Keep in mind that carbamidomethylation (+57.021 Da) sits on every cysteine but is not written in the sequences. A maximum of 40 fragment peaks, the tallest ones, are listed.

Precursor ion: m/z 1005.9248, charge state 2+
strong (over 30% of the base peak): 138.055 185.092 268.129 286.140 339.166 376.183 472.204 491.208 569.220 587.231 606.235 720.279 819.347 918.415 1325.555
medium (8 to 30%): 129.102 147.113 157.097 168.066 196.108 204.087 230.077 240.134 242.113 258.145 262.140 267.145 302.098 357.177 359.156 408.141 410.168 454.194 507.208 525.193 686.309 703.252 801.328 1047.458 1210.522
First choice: [Delta:H(2)C(2)]-TGTADDVDYEVVNDDNDK
ID confidence: 0.90
Lower-ranked matches: none
Error: +0.6 ppm; Explained intensity: 83%; Bonds covered: 16 of 17; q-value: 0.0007; Source protein: Chaperone protein DnaK (dnaK, Q73Q16); Residues: 629-646; Residues whose order the peaks leave open: T1-G2
Explained peaks:
147.113,y1
262.140,y2
376.183,y3
491.208,y4
606.235,y5
720.279,y6
819.347,y7
918.415,y8
1047.458,y9
1210.522,y10
1325.555,y11
185.092,b2
286.140,b3
357.177,b4
472.204,b5
587.231,b6
801.328,b8
129.102,y1-H2O
359.156,y3-NH3
703.252,y6-NH3
268.129,b3-H2O
339.166,b4-H2O
454.194,b5-H2O
569.220,b6-H2O
157.097,a2
258.145,a3
230.077,int ND
302.098,int ADD
408.141,int DYE
507.208,int VDYE

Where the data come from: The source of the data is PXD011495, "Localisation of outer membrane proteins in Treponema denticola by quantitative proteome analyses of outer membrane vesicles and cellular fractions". In terms of species, the sample is from Treponema denticola ATCC 35405. Experimental condition: strain: ATCC 35405. Proteins were digested with trypsin. Data acquired on Q Exactive.